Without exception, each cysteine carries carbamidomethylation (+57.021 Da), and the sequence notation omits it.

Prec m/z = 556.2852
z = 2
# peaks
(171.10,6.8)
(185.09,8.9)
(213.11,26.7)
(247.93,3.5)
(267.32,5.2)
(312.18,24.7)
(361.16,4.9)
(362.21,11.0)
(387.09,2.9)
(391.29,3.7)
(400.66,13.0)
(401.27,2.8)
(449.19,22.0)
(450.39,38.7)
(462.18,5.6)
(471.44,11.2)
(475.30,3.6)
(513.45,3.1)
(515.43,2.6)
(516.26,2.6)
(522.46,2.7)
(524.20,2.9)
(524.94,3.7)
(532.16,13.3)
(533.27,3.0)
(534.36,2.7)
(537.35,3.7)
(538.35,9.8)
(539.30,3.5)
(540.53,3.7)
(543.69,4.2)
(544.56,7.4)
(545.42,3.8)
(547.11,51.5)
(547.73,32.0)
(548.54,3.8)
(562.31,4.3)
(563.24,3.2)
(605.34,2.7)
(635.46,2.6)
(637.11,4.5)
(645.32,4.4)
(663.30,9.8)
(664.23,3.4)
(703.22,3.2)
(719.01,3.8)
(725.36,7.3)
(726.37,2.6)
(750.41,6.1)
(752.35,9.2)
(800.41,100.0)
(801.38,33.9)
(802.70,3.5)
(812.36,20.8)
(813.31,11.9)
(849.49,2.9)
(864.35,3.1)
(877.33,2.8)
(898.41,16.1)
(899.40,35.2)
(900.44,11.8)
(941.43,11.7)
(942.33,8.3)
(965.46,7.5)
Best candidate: GLESYLSNTK (99%)
PTMs: none
Formula: C48H78N12O18
Calculated monoisotopic mass: 1110.5557 Da
Protein's organism: Ceratopteris richardii
Stretches of unproven order: G1-L2
Assignments:
precursor-H2O++: 547.11
y4+: 449.19
y7+: 812.36
b5-H2O+: 532.16
y7+ 13C: 813.31
y8+: 941.43
y8++: 471.44
y3+: 362.21
b6+: 663.30
y8+ 13C: 942.33
b9+: 965.46
y6+: 725.36
b2+: 171.10
b7+: 750.41
b6-H2O+: 645.32
y5+: 562.31
b6+ 13C: 664.23
b8+: 864.35
b5-H2O+ 13C: 533.27
b4+: 387.09
y6+ 13C: 726.37

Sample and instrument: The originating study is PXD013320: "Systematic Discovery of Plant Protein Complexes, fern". The material is from Ceratopteris richardii. Recorded for this sample: run type: fraction series; material: frond extract; extract: native extract, size exclusion chromatography. The peptides come from proteins digested with trypsin. The instrument in this experiment was Orbitrap Fusion. The fragment scans are low resolution (about ±0.5 m/z).